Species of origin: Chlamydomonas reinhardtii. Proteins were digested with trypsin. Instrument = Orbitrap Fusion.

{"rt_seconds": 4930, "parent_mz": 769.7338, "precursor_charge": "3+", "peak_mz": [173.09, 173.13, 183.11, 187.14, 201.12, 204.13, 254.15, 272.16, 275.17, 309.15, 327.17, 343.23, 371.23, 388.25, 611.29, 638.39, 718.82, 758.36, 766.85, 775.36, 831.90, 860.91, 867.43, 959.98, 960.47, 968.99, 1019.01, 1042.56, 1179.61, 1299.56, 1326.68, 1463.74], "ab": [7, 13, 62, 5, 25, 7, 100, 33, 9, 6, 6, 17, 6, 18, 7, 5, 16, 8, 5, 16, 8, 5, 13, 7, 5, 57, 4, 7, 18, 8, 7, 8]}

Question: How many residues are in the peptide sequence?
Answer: A total of 21 residues.

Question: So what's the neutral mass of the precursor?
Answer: (m/z − 1.00728) × 3 = 2306.180 Da.

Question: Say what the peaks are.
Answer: 204.13 is y_2 | 275.17 is y_3 | 388.25 is y_4 | 638.39 is y_6 | 1042.56 is y_10 | 1179.61 is y_11 | 1326.68 is y_12 | 1463.74 is y_13 | 968.99 is y_17++ | 201.12 is b_2 | 272.16 is b_3 | 371.23 is b_4 | 960.47 is b_17++ | 959.98 is y_17-H2O++ | 183.11 is b_2-H2O | 254.15 is b_3-H2O | 173.13 is a_2 | 343.23 is a_4 | 173.09 is TA internal | 309.15 is PTQ-H2O internal | 327.17 is PTQ internal | 611.29 is PTQFH internal | 758.36 is PTQFHF internal

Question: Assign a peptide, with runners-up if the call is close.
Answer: VTAVPTQFHFHSTSEHLLAGK - 0.99

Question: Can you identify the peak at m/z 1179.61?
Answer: Ion y_11 is the peak at m/z 1179.61: the last 11 residues (HSTSEHLLAGK), charge 1+.

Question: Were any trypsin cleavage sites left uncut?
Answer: Missed cleavages: none.

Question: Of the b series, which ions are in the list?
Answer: b2, b3, b4 and b17.